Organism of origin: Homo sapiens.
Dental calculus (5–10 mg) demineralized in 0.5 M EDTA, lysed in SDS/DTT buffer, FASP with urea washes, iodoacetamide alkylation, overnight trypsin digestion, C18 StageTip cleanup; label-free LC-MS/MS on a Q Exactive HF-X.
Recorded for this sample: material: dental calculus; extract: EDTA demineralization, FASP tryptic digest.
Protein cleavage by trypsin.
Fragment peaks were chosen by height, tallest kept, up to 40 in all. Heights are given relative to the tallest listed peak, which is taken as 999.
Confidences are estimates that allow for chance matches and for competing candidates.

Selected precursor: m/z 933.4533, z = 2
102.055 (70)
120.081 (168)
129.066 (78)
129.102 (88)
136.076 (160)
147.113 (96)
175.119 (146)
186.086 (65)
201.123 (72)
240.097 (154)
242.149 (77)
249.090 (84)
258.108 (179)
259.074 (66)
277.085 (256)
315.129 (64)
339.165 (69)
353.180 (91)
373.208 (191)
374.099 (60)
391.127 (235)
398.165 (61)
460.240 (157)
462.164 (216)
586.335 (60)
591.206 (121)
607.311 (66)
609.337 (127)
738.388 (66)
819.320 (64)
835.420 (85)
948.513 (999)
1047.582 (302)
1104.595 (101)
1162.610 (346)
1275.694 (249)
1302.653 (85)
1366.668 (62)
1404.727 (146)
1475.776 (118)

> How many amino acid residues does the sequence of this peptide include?
The peptide is 16 residues long.

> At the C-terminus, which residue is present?
R (arginine).

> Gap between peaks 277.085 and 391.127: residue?
Taking the difference yields 114.042, in agreement with asparagine (N), residue mass 114.043.

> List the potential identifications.
* M(ox)ENAELDVPIQ(deam)SVFTR: 98%

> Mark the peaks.
948.513 y8
1162.610 y10
1047.582 y9
277.085 b2
1275.694 y11
391.127 b3
462.164 b4
120.081 Imm-F
175.119 y1
1404.727 y12
609.337 y5
591.206 b5
1475.776 y13
249.090 a2
102.055 Imm-E
259.074 b2-18
186.086 internal-NA
315.129 internal-ENA
819.320 b7
398.165 b4-64
374.099 b3-17

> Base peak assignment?
The ion at m/z 948.513 is y8, corresponding to the last 8 residues (PIQSVFTR), charge 1+.

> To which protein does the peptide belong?
Thrombospondin-1 (THBS1, P07996), residues 174 to 189.

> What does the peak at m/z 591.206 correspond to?
The peak at m/z 591.206 is assigned to b5, which represents the first 5 residues (MENAE), charge 1+.